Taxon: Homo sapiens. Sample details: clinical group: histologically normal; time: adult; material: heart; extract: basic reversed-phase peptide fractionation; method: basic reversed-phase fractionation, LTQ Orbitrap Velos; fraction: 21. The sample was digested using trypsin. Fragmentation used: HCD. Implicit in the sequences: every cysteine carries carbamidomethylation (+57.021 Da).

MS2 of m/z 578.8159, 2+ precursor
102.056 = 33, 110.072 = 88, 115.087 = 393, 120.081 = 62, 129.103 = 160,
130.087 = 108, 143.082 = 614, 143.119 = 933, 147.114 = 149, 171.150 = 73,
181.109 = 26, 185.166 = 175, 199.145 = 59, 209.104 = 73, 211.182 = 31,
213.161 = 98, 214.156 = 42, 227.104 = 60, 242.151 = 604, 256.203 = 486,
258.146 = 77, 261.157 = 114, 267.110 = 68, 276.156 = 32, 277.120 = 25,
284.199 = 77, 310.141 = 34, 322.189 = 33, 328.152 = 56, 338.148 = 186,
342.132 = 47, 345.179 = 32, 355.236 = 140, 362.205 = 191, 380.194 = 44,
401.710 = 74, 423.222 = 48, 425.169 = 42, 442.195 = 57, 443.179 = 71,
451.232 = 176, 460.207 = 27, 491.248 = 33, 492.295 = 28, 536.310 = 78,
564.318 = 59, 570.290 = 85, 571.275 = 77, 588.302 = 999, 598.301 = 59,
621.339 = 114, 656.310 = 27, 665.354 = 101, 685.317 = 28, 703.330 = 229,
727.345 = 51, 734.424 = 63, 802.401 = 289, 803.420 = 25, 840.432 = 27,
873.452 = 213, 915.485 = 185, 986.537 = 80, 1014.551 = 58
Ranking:
1. (+43.01)-VVIVDPETNK (prob. 99%)
Monoisotopic mass: 1155.6136 Da; Bond coverage: 9 of 9; Source protein: Desmoplakin (DSP, P15924); Order taken from the database: none
Identified fragments: {"588.302": "y5", "143.082": "b1", "242.151": "b2", "115.087": "a1", "802.401": "y7", "703.330": "y6", "362.205": "y3", "915.485": "y8", "185.166": "internal-VI-28", "129.103": "y1-18", "147.114": "y1", "355.236": "b3", "261.157": "y2", "130.087": "y1-17", "213.161": "internal-VI", "570.290": "y5-18", "571.275": "y5-17", "443.179": "internal-DPET", "227.104": "internal-PE", "1014.551": "y9", "442.195": "internal-PETN", "328.152": "internal-PET", "342.132": "internal-DPE", "214.156": "a2", "310.141": "internal-PET-18", "491.248": "y4", "102.056": "E immonium", "345.179": "y3-17", "685.317": "y6-18"}